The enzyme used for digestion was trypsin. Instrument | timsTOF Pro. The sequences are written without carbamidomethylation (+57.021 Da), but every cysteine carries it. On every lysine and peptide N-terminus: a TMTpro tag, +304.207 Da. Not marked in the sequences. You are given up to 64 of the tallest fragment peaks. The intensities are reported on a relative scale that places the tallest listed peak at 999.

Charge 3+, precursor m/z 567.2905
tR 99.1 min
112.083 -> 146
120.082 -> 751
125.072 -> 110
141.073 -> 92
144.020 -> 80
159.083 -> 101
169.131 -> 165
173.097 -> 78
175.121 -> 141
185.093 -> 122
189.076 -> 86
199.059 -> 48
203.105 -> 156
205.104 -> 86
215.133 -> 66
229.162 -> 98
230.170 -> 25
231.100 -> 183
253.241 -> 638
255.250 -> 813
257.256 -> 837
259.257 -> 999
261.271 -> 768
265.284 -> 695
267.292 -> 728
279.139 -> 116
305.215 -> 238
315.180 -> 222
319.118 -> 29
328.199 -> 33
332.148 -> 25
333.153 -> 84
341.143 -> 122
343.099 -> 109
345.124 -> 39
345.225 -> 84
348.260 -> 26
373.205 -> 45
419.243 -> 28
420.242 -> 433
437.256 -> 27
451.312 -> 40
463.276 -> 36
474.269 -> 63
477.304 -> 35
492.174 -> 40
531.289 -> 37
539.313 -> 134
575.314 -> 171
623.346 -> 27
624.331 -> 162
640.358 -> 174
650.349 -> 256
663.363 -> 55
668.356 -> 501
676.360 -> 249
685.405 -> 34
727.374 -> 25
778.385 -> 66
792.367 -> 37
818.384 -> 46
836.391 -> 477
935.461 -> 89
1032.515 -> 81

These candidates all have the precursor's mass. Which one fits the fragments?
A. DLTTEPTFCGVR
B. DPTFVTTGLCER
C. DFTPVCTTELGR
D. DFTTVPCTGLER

Final answer: C, DFTPVCTTELGR. Compare the matched b and y ions: 2 for A, 4 for B, 10 for C and 6 for D.

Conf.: secure
Ion assignments: 175.121 [y1+] | 345.225 [y3+] | 474.269 [y4+] | 575.314 [y5+] | 676.360 [y6+] | 836.391 [y7+] | 935.461 [y8+] | 1032.515 [y9+] | 420.242 [b1+] | 668.356 [b3+] | 328.199 [y3-NH3+] | 818.384 [y7-H2O+] | 650.349 [b3-H2O+] | 539.313 [a2+] | 640.358 [a3+] | 332.148 [TTE internal] | 492.174 [CTTE internal] | 120.082 [imm(F)] | 305.215 [whole tag]